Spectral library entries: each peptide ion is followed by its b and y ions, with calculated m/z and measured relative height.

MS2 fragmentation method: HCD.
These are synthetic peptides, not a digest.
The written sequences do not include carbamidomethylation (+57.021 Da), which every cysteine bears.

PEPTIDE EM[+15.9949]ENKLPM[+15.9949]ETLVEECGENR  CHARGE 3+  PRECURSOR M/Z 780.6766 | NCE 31
mz=175.119; i=9; assignment=y1 / mz=277.085; i=11; assignment=b2 / mz=289.162; i=15; assignment=y2 / mz=318.132; i=3; assignment=y5^2 / mz=406.128; i=2; assignment=b3 / mz=418.204; i=3; assignment=y3 / mz=475.226; i=13; assignment=y4 / mz=496.709; i=3; assignment=y8^2 / mz=503.223; i=4; assignment=b8^2 / mz=567.744; i=3; assignment=b9^2
mz=618.268; i=10; assignment=b10^2 / mz=635.257; i=31; assignment=y5 / mz=648.266; i=6; assignment=b5 / mz=674.810; i=4; assignment=b11^2 / mz=761.350; i=19; assignment=b6 / mz=764.299; i=48; assignment=y6 / mz=790.340; i=8; assignment=y13^2 / mz=893.342; i=100; assignment=y7 / mz=992.410; i=88; assignment=y8 / mz=1005.438; i=2; assignment=b8
mz=1105.494; i=28; assignment=y9 / mz=1206.542; i=11; assignment=y10 / mz=1235.528; i=2; assignment=b10 / mz=1335.584; i=7; assignment=y11 / mz=1348.612; i=2; assignment=b11 / mz=1579.673; i=3; assignment=y13

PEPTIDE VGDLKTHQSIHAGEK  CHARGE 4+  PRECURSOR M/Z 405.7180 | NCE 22
mz=147.113; i=1; assignment=y1 / mz=157.097; i=3; assignment=b2 / mz=202.611; i=1; assignment=y4^2 / mz=271.140; i=1; assignment=y5^2 / mz=272.124; i=1; assignment=b3 / mz=307.679; i=1; assignment=b6^2 / mz=327.682; i=1; assignment=y6^2 / mz=333.177; i=1; assignment=y3 / mz=336.174; i=1; assignment=y9^3 / mz=369.856; i=1; assignment=y10^3
mz=371.198; i=1; assignment=y7^2 / mz=376.208; i=1; assignment=b7^2 / mz=385.208; i=1; assignment=b4 / mz=404.214; i=3; assignment=y4 / mz=406.219; i=33; assignment=b11^3 / mz=412.555; i=1; assignment=y11^3 / mz=429.898; i=1; assignment=b12^3 / mz=435.227; i=2; assignment=y8^2 / mz=440.238; i=1; assignment=b8^2 / mz=448.905; i=1; assignment=b13^3
mz=450.249; i=14; assignment=y12^3 / mz=483.754; i=1; assignment=b9^2 / mz=488.592; i=16; assignment=y13^3 / mz=491.920; i=1; assignment=b14^3 / mz=503.757; i=1; assignment=y9^2 / mz=507.599; i=100; assignment=y14^3 / mz=540.296; i=1; assignment=b10^2 / mz=541.273; i=2; assignment=y5 / mz=554.281; i=4; assignment=y10^2 / mz=608.825; i=1; assignment=b11^2
mz=614.351; i=1; assignment=b6 / mz=618.328; i=3; assignment=y11^2 / mz=654.357; i=1; assignment=y6 / mz=674.870; i=2; assignment=y12^2 / mz=741.389; i=2; assignment=y7 / mz=751.410; i=1; assignment=b7 / mz=869.448; i=1; assignment=y8

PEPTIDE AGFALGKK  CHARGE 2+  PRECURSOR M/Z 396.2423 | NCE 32
mz=129.066; i=21; assignment=b2 / mz=147.113; i=18; assignment=y1 / mz=223.160; i=1; assignment=y4^2 / mz=258.679; i=4; assignment=y5^2 / mz=275.208; i=14; assignment=y2 / mz=276.134; i=50; assignment=b3 / mz=332.229; i=53; assignment=y3 / mz=347.171; i=11; assignment=b4 / mz=360.724; i=25; assignment=y7^2 / mz=445.313; i=69; assignment=y4
mz=460.255; i=1; assignment=b5 / mz=516.350; i=100; assignment=y5 / mz=663.419; i=26; assignment=y6 / mz=720.440; i=38; assignment=y7

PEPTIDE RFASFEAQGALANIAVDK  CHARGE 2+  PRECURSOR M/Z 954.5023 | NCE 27
mz=147.113; i=33; assignment=y1 / mz=262.140; i=76; assignment=y2 / mz=304.177; i=3; assignment=b2 / mz=361.208; i=53; assignment=y3 / mz=375.214; i=5; assignment=b3 / mz=432.245; i=73; assignment=y4 / mz=462.246; i=3; assignment=b4 / mz=497.741; i=9; assignment=b9^2 / mz=533.259; i=31; assignment=b10^2 / mz=545.329; i=18; assignment=y5
mz=589.801; i=34; assignment=b11^2 / mz=609.314; i=6; assignment=b5 / mz=625.320; i=41; assignment=b12^2 / mz=659.372; i=21; assignment=y6 / mz=682.341; i=50; assignment=b13^2 / mz=730.409; i=26; assignment=y7 / mz=738.357; i=24; assignment=b6 / mz=738.883; i=100; assignment=b14^2 / mz=774.402; i=34; assignment=b15^2 / mz=809.394; i=14; assignment=b7
mz=823.936; i=8; assignment=b16^2 / mz=843.493; i=11; assignment=y8 / mz=881.450; i=14; assignment=b17^2 / mz=914.531; i=4; assignment=y9 / mz=937.453; i=35; assignment=b8 / mz=971.552; i=13; assignment=y10 / mz=994.474; i=8; assignment=b9 / mz=1065.511; i=31; assignment=b10 / mz=1099.611; i=5; assignment=y11 / mz=1170.648; i=11; assignment=y12
mz=1178.595; i=32; assignment=b11 / mz=1249.632; i=31; assignment=b12 / mz=1299.690; i=2; assignment=y13 / mz=1363.675; i=25; assignment=b13 / mz=1476.759; i=25; assignment=b14 / mz=1547.797; i=25; assignment=b15 / mz=1646.865; i=24; assignment=b16 / mz=1761.892; i=14; assignment=b17

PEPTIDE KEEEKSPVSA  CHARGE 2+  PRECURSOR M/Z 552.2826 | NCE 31
mz=177.087; i=76; assignment=y2 / mz=258.145; i=14; assignment=b2 / mz=276.155; i=3; assignment=y3 / mz=366.182; i=4; assignment=b6^2 / mz=373.208; i=36; assignment=y4 / mz=387.187; i=15; assignment=b3 / mz=414.709; i=32; assignment=b7^2 / mz=460.240; i=19; assignment=y5 / mz=464.243; i=100; assignment=b8^2 / mz=507.759; i=32; assignment=b9^2
mz=516.230; i=23; assignment=b4 / mz=588.335; i=15; assignment=y6 / mz=644.325; i=32; assignment=b5 / mz=717.378; i=16; assignment=y7 / mz=731.357; i=37; assignment=b6 / mz=828.410; i=12; assignment=b7 / mz=846.420; i=46; assignment=y8 / mz=927.478; i=53; assignment=b8 / mz=975.463; i=54; assignment=y9

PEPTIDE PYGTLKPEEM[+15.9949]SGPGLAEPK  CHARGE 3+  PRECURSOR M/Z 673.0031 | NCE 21
mz=147.113; i=2; assignment=y1 / mz=244.166; i=49; assignment=y2 / mz=261.123; i=68; assignment=b2 / mz=318.145; i=10; assignment=b3 / mz=356.205; i=10; assignment=y7^2 / mz=373.208; i=3; assignment=y3 / mz=379.216; i=1; assignment=b7^2 / mz=384.716; i=3; assignment=y8^2 / mz=419.193; i=9; assignment=b4 / mz=428.232; i=3; assignment=y9^2
mz=443.737; i=2; assignment=b8^2 / mz=444.245; i=6; assignment=y4 / mz=501.750; i=4; assignment=y10^2 / mz=508.258; i=4; assignment=b9^2 / mz=532.277; i=6; assignment=b5 / mz=557.329; i=1; assignment=y5 / mz=566.271; i=3; assignment=y11^2 / mz=581.776; i=16; assignment=b10^2 / mz=614.351; i=2; assignment=y6 / mz=625.292; i=10; assignment=b11^2
mz=653.803; i=16; assignment=b12^2 / mz=660.372; i=8; assignment=b6 / mz=679.319; i=17; assignment=y13^2 / mz=711.404; i=16; assignment=y7 / mz=730.840; i=1; assignment=b14^2 / mz=743.366; i=9; assignment=y14^2 / mz=768.425; i=8; assignment=y8 / mz=787.382; i=3; assignment=b15^2 / mz=799.908; i=10; assignment=y15^2 / mz=822.901; i=2; assignment=b16^2
mz=850.432; i=7; assignment=y16^2 / mz=855.457; i=9; assignment=y9 / mz=878.943; i=100; assignment=y17^2 / mz=886.467; i=1; assignment=b8 / mz=887.422; i=13; assignment=b17^2 / mz=960.475; i=36; assignment=y18^2 / mz=1002.492; i=1; assignment=y10 / mz=1015.509; i=2; assignment=b9 / mz=1131.535; i=1; assignment=y11 / mz=1162.545; i=1; assignment=b10
mz=1249.577; i=1; assignment=b11 / mz=1306.598; i=1; assignment=b12 / mz=1357.630; i=3; assignment=y13

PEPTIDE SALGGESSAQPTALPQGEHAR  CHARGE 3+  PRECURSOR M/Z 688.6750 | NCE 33
mz=159.076; i=5; assignment=b2 / mz=175.119; i=5; assignment=y1 / mz=246.156; i=3; assignment=y2 / mz=272.160; i=1; assignment=b3 / mz=329.182; i=3; assignment=b4 / mz=349.172; i=1; assignment=y6^2 / mz=383.215; i=10; assignment=y3 / mz=397.699; i=29; assignment=y7^2 / mz=454.241; i=5; assignment=y8^2 / mz=512.258; i=1; assignment=y4
mz=515.246; i=2; assignment=b6 / mz=540.283; i=2; assignment=y10^2 / mz=569.279; i=14; assignment=y5 / mz=588.810; i=14; assignment=y11^2 / mz=602.278; i=2; assignment=b7 / mz=697.338; i=7; assignment=y6 / mz=760.347; i=1; assignment=b9 / mz=794.390; i=100; assignment=y7 / mz=888.406; i=5; assignment=b10 / mz=907.474; i=14; assignment=y8
mz=953.474; i=1; assignment=y19^2 / mz=978.512; i=7; assignment=y9 / mz=1079.559; i=7; assignment=y10 / mz=1086.506; i=1; assignment=b12 / mz=1157.543; i=2; assignment=b13 / mz=1176.612; i=32; assignment=y11

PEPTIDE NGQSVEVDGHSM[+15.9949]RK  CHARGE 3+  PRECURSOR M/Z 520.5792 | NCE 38
mz=147.113; i=60; assignment=y1 / mz=172.072; i=74; assignment=b2 / mz=300.130; i=34; assignment=b3 / mz=366.185; i=30; assignment=y6^2 / mz=423.698; i=34; assignment=y7^2 / mz=473.232; i=62; assignment=y8^2 / mz=537.281; i=37; assignment=y4 / mz=537.753; i=100; assignment=y9^2 / mz=587.288; i=39; assignment=y10^2 / mz=630.804; i=72; assignment=y11^2
mz=723.344; i=23; assignment=y13^2 / mz=731.362; i=45; assignment=y6 / mz=846.389; i=57; assignment=y7 / mz=945.457; i=24; assignment=y8 / mz=1074.500; i=34; assignment=y9

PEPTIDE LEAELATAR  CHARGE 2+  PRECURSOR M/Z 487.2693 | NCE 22
mz=175.119; i=1; assignment=y1 / mz=243.134; i=67; assignment=b2 / mz=246.156; i=3; assignment=y2 / mz=266.166; i=1; assignment=y5^2 / mz=314.171; i=13; assignment=b3 / mz=330.687; i=1; assignment=y6^2 / mz=347.204; i=9; assignment=y3 / mz=366.206; i=3; assignment=y7^2 / mz=418.241; i=23; assignment=y4 / mz=430.727; i=2; assignment=y8^2
mz=443.214; i=11; assignment=b4 / mz=531.325; i=23; assignment=y5 / mz=556.298; i=5; assignment=b5 / mz=627.335; i=2; assignment=b6 / mz=660.367; i=18; assignment=y6 / mz=728.383; i=1; assignment=b7 / mz=731.405; i=100; assignment=y7 / mz=799.420; i=1; assignment=b8 / mz=860.447; i=12; assignment=y8

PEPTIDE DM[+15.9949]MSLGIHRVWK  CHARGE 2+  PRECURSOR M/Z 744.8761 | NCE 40
mz=147.113; i=100; assignment=y1 / mz=263.070; i=86; assignment=b2 / mz=333.192; i=11; assignment=y2 / mz=394.110; i=8; assignment=b3 / mz=432.261; i=8; assignment=y3 / mz=588.362; i=16; assignment=y4 / mz=725.421; i=26; assignment=y5 / mz=838.505; i=9; assignment=y6 / mz=895.526; i=39; assignment=y7 / mz=1008.610; i=23; assignment=y8
mz=1095.642; i=20; assignment=y9 / mz=1226.683; i=17; assignment=y10

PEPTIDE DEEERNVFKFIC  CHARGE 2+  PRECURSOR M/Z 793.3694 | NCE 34
mz=179.048; i=100; assignment=y1 / mz=245.077; i=12; assignment=b2 / mz=292.133; i=50; assignment=y2 / mz=374.119; i=4; assignment=b3 / mz=387.157; i=2; assignment=b6^2 / mz=436.691; i=4; assignment=b7^2 / mz=439.201; i=10; assignment=y3 / mz=503.162; i=1; assignment=b4 / mz=510.225; i=1; assignment=b8^2 / mz=542.292; i=2; assignment=y8^2
mz=567.296; i=9; assignment=y4 / mz=574.273; i=3; assignment=b9^2 / mz=606.813; i=3; assignment=y9^2 / mz=647.807; i=71; assignment=b10^2 / mz=659.263; i=5; assignment=b5 / mz=671.335; i=2; assignment=y10^2 / mz=704.349; i=16; assignment=b11^2 / mz=714.364; i=3; assignment=y5 / mz=735.856; i=3; assignment=y11^2 / mz=773.306; i=10; assignment=b6
mz=872.374; i=22; assignment=b7 / mz=927.476; i=1; assignment=y7 / mz=1019.443; i=40; assignment=b8 / mz=1083.577; i=1; assignment=y8 / mz=1147.538; i=23; assignment=b9 / mz=1212.619; i=1; assignment=y9 / mz=1294.606; i=1; assignment=b10